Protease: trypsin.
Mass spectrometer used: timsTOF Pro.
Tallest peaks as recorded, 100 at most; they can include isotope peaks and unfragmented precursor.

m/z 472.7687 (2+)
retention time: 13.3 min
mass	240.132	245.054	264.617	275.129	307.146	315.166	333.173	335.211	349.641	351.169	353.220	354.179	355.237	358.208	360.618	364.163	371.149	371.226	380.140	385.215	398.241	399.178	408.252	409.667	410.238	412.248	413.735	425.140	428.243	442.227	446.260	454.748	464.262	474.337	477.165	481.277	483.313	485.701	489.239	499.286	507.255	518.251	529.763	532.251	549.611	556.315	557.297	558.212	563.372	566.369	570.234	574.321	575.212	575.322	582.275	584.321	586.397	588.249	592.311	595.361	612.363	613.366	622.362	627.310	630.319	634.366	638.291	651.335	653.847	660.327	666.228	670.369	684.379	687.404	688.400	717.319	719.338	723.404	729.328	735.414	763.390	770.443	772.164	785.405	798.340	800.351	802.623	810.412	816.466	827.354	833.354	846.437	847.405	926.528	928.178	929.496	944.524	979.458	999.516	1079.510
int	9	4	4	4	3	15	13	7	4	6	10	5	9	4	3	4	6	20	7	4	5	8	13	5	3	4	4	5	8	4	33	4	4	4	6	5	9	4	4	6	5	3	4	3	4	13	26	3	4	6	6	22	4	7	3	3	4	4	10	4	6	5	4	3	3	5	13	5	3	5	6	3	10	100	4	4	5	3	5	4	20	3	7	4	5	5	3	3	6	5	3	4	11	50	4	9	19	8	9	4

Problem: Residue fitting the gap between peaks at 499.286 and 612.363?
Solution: The separation is 113.077, consistent with leucine or isoleucine (L/I) at residue mass 113.084.

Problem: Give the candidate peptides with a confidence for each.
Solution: EKIQIEGK
Confidence: 0.90

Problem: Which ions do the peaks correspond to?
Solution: {"687.404": "y6", "446.260": "y4", "557.297": "y5-NH3", "574.321": "y5", "371.226": "b3", "315.166": "y3-H2O", "556.315": "y5-H2O", "408.252": "y7++", "333.173": "y3", "353.220": "b3-H2O", "240.132": "b2-H2O", "428.243": "y4-H2O", "575.322": "y5 isotope", "612.363": "b5", "499.286": "b4", "481.277": "b4-H2O", "613.366": "b5 isotope", "464.262": "precursor-NH3++", "670.369": "y6-NH3", "723.404": "b6-H2O"}

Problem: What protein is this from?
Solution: Lipoprotein (SAMN05444388_102252, A0A1M5IVJ0), residues 164 to 171; it is shared, with other genes numbering 1.

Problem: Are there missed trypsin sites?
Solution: 1, located after K2.